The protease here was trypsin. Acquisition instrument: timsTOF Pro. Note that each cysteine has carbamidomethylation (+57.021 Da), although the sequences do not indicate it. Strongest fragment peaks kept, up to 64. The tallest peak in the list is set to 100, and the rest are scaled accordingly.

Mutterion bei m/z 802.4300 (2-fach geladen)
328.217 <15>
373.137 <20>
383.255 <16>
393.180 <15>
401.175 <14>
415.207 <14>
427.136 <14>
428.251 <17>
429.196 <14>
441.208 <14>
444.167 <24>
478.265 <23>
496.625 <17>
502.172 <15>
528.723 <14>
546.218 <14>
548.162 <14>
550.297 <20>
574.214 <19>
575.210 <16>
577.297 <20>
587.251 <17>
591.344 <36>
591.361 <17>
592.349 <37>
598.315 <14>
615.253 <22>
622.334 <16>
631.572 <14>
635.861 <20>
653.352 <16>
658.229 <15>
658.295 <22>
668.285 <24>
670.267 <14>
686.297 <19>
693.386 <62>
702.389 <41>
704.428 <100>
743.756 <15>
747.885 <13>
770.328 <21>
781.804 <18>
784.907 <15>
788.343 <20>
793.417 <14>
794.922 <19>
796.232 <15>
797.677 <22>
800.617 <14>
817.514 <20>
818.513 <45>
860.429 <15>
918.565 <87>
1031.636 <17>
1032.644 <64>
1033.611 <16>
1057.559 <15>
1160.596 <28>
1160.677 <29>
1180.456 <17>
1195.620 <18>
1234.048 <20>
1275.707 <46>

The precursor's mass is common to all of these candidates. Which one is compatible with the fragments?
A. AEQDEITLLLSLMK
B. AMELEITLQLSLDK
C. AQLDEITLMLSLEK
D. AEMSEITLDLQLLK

Option A. Matched b and y ions by option: 11 for A, 0 for B, 0 for C and 1 for D.

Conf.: almost certain, 99%
Ions assigned: 427.14 (b4-NH3) | 444.17 (b4) | 478.27 (y4) | 502.17 (EQDE internal) | 591.36 (y5) | 658.30 (a6) | 668.29 (b6-H2O) | 686.30 (b6) | 693.39 (y12-H2O 2+) | 702.39 (y12 2+) | 704.43 (y6) | 770.33 (b7-NH3) | 793.42 (prec-H2O 2+) | 817.51 (y7) | 918.57 (y8) | 1031.64 (y9) | 1160.68 (y10) | 1195.62 (b11-H2O) | 1275.71 (y11)